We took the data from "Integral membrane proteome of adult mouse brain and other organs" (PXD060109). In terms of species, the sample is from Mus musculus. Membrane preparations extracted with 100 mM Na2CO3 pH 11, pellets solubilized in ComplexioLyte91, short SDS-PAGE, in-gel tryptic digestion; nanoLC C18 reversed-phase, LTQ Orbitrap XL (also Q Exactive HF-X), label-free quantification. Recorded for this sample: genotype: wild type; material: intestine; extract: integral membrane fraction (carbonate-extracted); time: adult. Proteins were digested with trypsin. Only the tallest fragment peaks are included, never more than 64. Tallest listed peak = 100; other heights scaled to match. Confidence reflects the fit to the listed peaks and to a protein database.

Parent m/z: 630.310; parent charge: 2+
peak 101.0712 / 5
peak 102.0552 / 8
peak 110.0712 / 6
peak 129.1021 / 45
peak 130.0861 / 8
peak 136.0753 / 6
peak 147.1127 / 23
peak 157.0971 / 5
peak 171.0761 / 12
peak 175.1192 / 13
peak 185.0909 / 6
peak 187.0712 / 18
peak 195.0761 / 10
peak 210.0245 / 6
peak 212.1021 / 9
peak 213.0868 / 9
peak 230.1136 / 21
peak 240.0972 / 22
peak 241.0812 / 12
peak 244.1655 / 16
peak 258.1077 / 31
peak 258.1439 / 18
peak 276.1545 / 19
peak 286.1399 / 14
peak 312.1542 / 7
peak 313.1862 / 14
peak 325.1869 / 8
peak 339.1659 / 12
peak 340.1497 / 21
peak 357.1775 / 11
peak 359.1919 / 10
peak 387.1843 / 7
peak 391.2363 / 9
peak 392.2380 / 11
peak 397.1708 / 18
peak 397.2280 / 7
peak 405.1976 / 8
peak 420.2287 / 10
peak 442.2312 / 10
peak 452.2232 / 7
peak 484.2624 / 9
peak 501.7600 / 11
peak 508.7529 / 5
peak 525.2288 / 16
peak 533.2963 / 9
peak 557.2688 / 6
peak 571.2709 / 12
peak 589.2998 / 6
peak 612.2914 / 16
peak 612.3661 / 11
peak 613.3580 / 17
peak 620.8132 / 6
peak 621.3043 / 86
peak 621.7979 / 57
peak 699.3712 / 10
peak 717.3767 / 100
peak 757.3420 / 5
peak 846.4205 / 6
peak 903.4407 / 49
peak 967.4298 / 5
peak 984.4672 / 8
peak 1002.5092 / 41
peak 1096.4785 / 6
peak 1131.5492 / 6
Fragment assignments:
717.3767  y6
621.3043  prec-H2O++
621.7979  prec-NH3++
903.4407  y8
129.1021  y1-H2O
1002.5092  y9
258.1077  b2
147.1127  y1
240.0972  b2-H2O
230.1136  a2
340.1497  b3-NH3
276.1545  y2
397.1708  b4-NH3
187.0712  int. GE
258.1439  y2-H2O
525.2288  b5-H2O
313.1862  int. PSK
286.1399  int. EVG
571.2709  int. PSKEE
339.1659  b3-H2O
241.0812  b2-NH3
501.7600  y9++
357.1775  b3
359.1919  y6++
699.3712  y6-H2O
442.2312  int. EPSK
533.2963  y4
984.4672  b9
102.0552  Imm-E
130.0861  y1-NH3
405.1976  y3
387.1843  y3-H2O
452.2232  y8++
185.0909  int. PS
1131.5492  y10
846.4205  y7
557.2688  y10-H2O++
1096.4785  b10-NH3
967.4298  b9-NH3
101.0712  a1
157.0971  int. VG
Sequence: QEVGEPSKEEK, probability 99%
PTMs: none
Elemental formula: C52H86N14O22
Calculated monoisotopic mass: 1258.6041 Da
Matched intensity: 79%
Bond coverage: 9 of 10
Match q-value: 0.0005
Protein: Translocation protein SEC62 (Sec62, Q8BU14)
Residues: 12-22
Measured neutral mass: 1258.605 Da
Cleavage: one end was not made by the enzyme
Stretches of unproven order: P6-S7